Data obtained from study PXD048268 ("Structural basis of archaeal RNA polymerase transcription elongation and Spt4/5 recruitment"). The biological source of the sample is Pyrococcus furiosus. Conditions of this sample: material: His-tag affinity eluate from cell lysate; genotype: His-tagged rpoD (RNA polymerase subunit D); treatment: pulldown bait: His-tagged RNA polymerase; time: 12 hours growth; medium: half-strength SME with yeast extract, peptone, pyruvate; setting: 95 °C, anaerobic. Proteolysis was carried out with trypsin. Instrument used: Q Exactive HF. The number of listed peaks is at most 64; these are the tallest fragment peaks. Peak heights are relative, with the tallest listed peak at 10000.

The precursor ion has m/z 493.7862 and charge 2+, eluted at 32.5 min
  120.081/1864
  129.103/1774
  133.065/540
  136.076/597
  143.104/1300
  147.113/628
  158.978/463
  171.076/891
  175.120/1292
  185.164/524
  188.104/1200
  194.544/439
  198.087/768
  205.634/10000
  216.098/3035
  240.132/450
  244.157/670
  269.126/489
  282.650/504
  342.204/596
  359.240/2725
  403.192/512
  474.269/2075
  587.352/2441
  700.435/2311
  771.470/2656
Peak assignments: 175.120 is y1, 359.240 is y3, 474.269 is y4, 587.352 is y5, 700.435 is y6, 771.470 is y7, 216.098 is b2, 342.204 is y6-NH3++, 198.087 is b2-H2O, 269.126 is b3-H2O, 188.104 is a2
Candidate peptides:
1. NTALLDIAR (99%)
Chemical formula: C42H75N13O14
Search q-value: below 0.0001
Protein match: Transcription factor E (tfe, Q8U3H5)
Taxon: Pyrococcus furiosus